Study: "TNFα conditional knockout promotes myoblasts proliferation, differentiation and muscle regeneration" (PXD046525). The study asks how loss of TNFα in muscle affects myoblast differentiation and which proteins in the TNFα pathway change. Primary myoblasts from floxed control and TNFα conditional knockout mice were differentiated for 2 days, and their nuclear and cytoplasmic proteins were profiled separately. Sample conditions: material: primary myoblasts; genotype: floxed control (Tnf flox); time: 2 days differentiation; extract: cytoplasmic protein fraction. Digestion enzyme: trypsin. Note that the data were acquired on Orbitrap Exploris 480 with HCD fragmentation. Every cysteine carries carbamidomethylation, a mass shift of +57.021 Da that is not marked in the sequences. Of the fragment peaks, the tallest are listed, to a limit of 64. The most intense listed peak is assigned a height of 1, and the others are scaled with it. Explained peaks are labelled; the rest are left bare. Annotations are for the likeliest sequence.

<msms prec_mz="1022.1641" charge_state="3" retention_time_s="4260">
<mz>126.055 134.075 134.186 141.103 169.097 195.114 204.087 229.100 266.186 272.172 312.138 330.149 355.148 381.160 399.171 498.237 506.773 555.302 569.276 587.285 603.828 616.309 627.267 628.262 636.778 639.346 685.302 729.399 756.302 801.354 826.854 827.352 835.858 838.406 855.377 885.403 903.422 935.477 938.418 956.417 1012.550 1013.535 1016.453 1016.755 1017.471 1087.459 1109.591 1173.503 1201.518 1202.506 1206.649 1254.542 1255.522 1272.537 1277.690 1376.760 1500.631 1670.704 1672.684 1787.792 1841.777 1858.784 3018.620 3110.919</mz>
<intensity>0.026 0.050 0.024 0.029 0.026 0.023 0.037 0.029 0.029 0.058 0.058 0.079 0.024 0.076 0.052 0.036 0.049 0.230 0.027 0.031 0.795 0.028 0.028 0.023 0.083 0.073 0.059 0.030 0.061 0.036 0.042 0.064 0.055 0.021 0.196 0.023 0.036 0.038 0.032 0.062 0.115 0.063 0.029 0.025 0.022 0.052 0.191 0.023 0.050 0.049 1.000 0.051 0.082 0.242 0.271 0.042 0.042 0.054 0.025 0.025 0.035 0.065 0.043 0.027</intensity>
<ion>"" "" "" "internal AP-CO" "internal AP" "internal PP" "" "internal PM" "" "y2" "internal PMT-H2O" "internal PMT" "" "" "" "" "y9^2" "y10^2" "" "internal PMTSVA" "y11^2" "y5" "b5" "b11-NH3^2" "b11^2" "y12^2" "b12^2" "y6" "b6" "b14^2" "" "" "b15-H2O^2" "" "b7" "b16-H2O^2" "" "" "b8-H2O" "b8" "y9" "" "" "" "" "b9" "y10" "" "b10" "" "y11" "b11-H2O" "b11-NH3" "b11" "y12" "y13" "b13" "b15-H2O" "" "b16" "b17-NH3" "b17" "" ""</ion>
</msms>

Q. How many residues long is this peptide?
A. 28 residues in total.

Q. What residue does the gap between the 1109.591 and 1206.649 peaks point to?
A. The gap is 97.058, which matches proline (P), residue mass 97.053.

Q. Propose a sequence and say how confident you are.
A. (-17.03)-QEEKEEVTMNAPMTSVAPPPSVLSQEPR
Estimated confidence: 0.99

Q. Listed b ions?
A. b5, b6, b7, b8, b9, b10, b11, b12, b13, b14, b16 and b17.

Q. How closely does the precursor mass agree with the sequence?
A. Computed m/z 1022.1582, giving +5.7 ppm error.